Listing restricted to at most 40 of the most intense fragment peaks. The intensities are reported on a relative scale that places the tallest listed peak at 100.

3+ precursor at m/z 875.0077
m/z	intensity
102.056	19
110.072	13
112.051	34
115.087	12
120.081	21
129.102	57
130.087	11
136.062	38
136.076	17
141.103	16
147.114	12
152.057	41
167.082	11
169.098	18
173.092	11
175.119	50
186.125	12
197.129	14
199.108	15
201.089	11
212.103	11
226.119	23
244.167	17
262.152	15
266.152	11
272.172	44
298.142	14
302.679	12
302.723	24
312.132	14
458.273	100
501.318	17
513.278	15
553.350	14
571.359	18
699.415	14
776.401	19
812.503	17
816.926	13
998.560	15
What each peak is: {"175.119": "y1", "272.172": "y2", "501.318": "y4", "102.056": "a1"}
What it could be:
* ERGLAS(+79.97)EVDDT(+79.97)GDEEEDDTKPR | about even
* ERGLAS(+79.97)EVDDTGDEEEDDT(+79.97)KPR | less likely

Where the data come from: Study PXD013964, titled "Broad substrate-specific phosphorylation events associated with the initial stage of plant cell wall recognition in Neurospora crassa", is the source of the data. The sample is from Neurospora crassa. Recorded for this sample: strain: FGSC 2489; genotype: wild type; medium: Vogel's salts, pre-grown on 2% sucrose; treatment: cellobiose; dose: 0.5%; time: 2 minute; extract: IMAC phosphopeptide enrichment. enzyme=trypsin. The data come from Q Exactive.